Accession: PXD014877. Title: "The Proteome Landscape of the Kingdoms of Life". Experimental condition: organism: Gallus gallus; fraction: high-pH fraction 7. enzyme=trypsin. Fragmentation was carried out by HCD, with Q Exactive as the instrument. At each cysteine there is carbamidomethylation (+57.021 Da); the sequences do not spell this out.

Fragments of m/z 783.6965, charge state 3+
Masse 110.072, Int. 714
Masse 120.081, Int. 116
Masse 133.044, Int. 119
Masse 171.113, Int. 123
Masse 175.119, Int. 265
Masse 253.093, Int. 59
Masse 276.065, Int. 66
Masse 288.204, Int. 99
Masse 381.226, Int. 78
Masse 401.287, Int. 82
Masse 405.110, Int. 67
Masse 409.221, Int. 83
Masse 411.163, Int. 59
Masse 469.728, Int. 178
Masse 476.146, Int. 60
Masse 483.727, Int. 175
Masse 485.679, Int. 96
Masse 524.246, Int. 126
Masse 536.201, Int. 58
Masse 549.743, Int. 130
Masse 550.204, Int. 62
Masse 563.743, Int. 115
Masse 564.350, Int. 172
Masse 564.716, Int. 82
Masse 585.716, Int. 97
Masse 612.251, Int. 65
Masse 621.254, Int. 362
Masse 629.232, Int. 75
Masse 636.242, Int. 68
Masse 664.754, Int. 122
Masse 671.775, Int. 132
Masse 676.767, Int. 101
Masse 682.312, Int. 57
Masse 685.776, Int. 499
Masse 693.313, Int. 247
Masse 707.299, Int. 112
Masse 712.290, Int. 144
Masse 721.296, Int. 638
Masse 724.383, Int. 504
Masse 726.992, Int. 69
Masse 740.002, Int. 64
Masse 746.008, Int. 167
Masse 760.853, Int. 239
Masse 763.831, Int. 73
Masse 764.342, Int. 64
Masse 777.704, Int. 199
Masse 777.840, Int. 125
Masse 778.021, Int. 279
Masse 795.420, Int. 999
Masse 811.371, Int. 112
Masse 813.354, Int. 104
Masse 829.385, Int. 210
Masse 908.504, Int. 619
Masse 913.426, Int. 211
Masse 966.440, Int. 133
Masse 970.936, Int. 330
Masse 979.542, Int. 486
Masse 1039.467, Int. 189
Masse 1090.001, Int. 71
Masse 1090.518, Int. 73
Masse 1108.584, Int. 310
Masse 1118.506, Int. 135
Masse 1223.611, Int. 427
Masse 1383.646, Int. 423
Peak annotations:
immonium H 110.072
immonium F 120.081
immonium C(cam) 133.044
b2+ 171.113
y1+ 175.119
int HD 253.093
int CD 276.065
y2+ 288.204
a4+ 381.226
y3+ 401.287
int CDE 405.110
b4+ 409.221
int GTHD 411.163
int CDEA 476.146
b9++ 483.727
b5+ 524.246
b10++ 563.743
y4+ 564.350
b11-H2O++ 612.251
b11++ 621.254
b12-H2O++ 676.767
b7+ 682.312
b12++ 685.776
y17+++ 693.313
b13-H2O++ 712.290
b13++ 721.296
y5+ 724.383
y18+++ 726.992
y19+++ 746.008
y12++ 760.853
b14++ 777.840
precursor-NH3+++ 778.021
y6+ 795.420
b8-H2O+ 811.371
b15++ 813.354
b8+ 829.385
y7+ 908.504
y15++ 913.426
b9+ 966.440
y16++ 970.936
y8+ 979.542
y17++ 1039.467
y18++ 1090.001
y9+ 1108.584
y19++ 1118.506
y10+ 1223.611
y11+ 1383.646
Top candidate: IGTHDGTFHCDEALACYLLR
Match confidence: 99%
Elemental formula: C101H153N29O32S2 | Monoisotopic mass: 2348.0678 Da | Precursor error: -0.0 ppm | Share of listed intensity explained: 87% | Precursor neutral mass: 2348.068 Da | Order not shown by the fragments: G6-T7